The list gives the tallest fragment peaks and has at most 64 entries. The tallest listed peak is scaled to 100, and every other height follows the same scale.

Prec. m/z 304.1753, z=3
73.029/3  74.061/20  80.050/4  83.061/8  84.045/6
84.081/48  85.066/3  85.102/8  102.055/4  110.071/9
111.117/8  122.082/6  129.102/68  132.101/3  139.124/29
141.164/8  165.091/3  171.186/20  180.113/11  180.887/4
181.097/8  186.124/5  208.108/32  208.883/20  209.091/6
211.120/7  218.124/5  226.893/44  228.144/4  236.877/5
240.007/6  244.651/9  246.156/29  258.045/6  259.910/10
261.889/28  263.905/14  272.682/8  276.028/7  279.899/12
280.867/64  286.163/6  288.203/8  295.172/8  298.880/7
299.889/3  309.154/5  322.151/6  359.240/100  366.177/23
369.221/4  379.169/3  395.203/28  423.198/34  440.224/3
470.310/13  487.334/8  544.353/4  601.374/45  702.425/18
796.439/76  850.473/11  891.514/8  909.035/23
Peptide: [Gln->pyro-Glu]-QPTGGKARL
Confidence in the match: 99%
Modifications: cyclisation to pyroglutamate on the N-terminus
Error: +0.9 ppm
Backbone bonds with an ion: 7 of 8
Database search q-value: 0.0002
Order taken from the database: Q1-P2
Ion assignments:
| m/z | ion |
|---|---|
| 359.240 | y3+ |
| 84.081 | K-NH3 immonium |
| 601.374 | y6+ |
| 74.061 | T immonium |
| 702.425 | y7+ |
| 470.310 | y4-NH3+ |
| 487.334 | y4+ |
| 272.682 | y5++ |
| 288.203 | y2+ |
| 181.097 | a2+ |
| 209.091 | b2+ |
| 84.045 | a1+ |
| 544.353 | y5+ |
| 132.101 | y1+ |

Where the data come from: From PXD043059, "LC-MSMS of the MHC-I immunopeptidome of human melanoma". The sample comes from Homo sapiens. Recorded for this sample: extract: MHC class I immunoprecipitated peptides. Proteolytic digestion was not part of the sample preparation. MS instrument: orbitrap.